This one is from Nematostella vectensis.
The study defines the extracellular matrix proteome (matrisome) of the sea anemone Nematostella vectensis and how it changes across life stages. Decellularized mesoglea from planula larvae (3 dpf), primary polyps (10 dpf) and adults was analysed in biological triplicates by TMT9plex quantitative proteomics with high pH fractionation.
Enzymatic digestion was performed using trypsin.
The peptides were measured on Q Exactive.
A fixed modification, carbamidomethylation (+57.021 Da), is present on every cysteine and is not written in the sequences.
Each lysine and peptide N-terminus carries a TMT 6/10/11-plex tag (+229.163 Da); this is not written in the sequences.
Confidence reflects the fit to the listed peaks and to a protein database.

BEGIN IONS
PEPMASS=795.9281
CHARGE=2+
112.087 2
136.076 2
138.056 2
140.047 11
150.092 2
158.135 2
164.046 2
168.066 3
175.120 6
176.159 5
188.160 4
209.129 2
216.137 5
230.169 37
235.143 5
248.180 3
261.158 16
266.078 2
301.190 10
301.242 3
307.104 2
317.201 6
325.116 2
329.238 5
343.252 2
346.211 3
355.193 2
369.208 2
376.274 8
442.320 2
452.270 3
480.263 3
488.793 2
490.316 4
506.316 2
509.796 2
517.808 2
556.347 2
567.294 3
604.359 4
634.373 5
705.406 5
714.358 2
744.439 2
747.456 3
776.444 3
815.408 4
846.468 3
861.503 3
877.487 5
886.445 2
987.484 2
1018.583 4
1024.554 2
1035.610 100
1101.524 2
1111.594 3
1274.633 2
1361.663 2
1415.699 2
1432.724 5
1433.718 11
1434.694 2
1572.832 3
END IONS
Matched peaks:
376.274 → y1+
490.316 → y2+
604.359 → y3+
705.406 → y4+
776.444 → y5+
877.487 → y6+
1024.554 → y7+
1111.594 → y8+
1274.633 → y9+
317.201 → b1+
480.263 → b2+
567.294 → b3+
714.358 → b4+
815.408 → b5+
886.445 → b6+
987.484 → b7+
1101.524 → b8+
452.270 → a2+
136.076 → imm Y
230.169 → cleaved tag
Putative peptide: SYSFTATNNK
Confidence: almost certain
Molecular formula: C65[13C]8H113N15[15N]2O22; Calculated mass: 1589.8455 Da; Precursor mass error: -2.4 ppm; Explained intensity: 28%; Species: Nematostella vectensis; Stretches of unproven order: none